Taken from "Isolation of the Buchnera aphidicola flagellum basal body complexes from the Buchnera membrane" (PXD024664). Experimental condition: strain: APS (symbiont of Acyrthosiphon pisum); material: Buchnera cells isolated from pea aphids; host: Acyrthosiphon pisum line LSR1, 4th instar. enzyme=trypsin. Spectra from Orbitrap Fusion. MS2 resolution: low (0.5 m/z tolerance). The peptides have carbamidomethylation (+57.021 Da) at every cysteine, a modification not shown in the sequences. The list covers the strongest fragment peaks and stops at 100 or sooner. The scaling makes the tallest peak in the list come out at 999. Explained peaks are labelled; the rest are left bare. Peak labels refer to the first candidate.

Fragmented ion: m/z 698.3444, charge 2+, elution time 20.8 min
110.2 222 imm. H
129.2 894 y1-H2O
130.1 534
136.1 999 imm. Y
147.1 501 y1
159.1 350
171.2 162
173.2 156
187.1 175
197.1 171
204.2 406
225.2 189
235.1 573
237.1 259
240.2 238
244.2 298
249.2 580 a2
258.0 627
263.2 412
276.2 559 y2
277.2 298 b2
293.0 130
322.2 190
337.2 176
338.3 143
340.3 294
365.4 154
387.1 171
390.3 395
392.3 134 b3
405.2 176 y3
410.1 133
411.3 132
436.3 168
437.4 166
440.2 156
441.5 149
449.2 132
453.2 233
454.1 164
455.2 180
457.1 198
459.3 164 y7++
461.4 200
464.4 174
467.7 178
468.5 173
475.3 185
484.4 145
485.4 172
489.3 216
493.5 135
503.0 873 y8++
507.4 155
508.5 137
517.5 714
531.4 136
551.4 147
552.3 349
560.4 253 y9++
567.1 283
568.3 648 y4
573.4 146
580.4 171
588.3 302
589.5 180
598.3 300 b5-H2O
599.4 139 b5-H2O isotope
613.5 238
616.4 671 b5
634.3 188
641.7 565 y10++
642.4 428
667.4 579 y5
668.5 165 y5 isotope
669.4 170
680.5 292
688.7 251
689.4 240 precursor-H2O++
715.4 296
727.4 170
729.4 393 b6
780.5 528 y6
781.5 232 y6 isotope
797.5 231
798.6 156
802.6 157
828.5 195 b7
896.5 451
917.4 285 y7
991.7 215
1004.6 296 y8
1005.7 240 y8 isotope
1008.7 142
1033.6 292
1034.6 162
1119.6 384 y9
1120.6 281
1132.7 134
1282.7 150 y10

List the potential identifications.
IYDSHIVYEEK, probability 99%

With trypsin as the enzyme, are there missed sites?
Count: 0.